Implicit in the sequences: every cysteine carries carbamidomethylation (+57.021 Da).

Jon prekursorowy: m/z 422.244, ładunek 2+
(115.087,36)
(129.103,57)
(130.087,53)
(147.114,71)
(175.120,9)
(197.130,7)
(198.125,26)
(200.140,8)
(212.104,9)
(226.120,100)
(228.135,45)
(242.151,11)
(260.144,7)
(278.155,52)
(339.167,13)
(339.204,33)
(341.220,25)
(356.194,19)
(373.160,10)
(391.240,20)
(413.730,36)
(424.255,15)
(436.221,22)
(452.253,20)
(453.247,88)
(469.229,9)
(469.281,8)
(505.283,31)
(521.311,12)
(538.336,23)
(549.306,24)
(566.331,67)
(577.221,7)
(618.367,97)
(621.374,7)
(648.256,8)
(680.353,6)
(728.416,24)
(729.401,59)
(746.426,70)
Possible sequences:
- PQLNIMK: almost certain
Theoretical neutral mass: 842.4684 Da | Explained intensity: 85% | Backbone bonds with an ion: 6 of 6 | Observed mass: 842.473 Da | Order not fixed by the main ion series: none
Peak assignments: y(1)-H2O = 129.103, y(1)-NH3 = 130.087, y(1) = 147.114, a(2) = 198.125, LN-CO internal = 200.140, b(2) = 226.120, LN internal = 228.135, QL internal = 242.151, y(2)-H2O = 260.144, y(2) = 278.155, b(3) = 339.204, LNI internal = 341.220, QLN internal = 356.194, y(3) = 391.240, p-NH3++ = 413.730, b(4)-NH3 = 436.221, b(4) = 453.247, QLNI internal = 469.281, y(4) = 505.283, a(5) = 538.336, b(5)-NH3 = 549.306, b(5) = 566.331, y(5) = 618.367, b(6)-NH3 = 680.353, y(6)-NH3 = 729.401, y(6) = 746.426

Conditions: The sample was taken from Homo sapiens. Fragmentation | HCD.